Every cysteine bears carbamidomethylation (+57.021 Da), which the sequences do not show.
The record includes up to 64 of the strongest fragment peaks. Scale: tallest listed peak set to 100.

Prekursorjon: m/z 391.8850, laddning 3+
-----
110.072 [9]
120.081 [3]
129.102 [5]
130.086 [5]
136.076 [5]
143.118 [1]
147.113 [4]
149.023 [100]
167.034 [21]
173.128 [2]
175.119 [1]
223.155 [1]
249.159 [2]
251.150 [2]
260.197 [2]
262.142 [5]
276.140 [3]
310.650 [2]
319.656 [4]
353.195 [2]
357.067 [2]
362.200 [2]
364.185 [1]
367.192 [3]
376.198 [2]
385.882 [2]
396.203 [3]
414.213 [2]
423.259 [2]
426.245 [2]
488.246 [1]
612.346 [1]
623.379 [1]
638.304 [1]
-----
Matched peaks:
* 147.113 = y1
* 260.197 = y2
* 423.259 = y3
* 623.379 = y5
* 251.150 = b2
* 414.213 = b3
* 276.140 = b4++
* 638.304 = b5
* 319.656 = b5++
* 376.198 = b6++
* 129.102 = y1-H2O
* 130.086 = y1-NH3
* 396.203 = b3-H2O
* 310.650 = b5-H2O++
* 367.192 = b6-H2O++
* 223.155 = a2
* 385.882 = prec-H2O+++
* 364.185 = int. SLY
* 110.072 = imm(H)
* 136.076 = imm(Y)
Interpretation: HLYHSLYLK, probability 99%
Modified residues: none; Formula: C57H84N14O13; Theoretical neutral mass: 1172.6342 Da; Mass error: -0.9 ppm; Matched intensity: 30%; Backbone bonds with an ion: 7 of 8; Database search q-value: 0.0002; From protein: Ribosomal protein L19 (A0A0F7SLK1); Residues: 121-129; Organism: Phaffia rhodozyma; Measured neutral mass: 1172.633 Da; Residues whose order the peaks leave open: H1-L2

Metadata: The sample originates from Phaffia rhodozyma. Sample details: strain: CBS 6938; material: cells; time: 12 h culture; extract: K-ε-GG ubiquitin remnant peptide enrichment. The digest was prepared with trypsin. Setup: Q Exactive HF-X, HCD.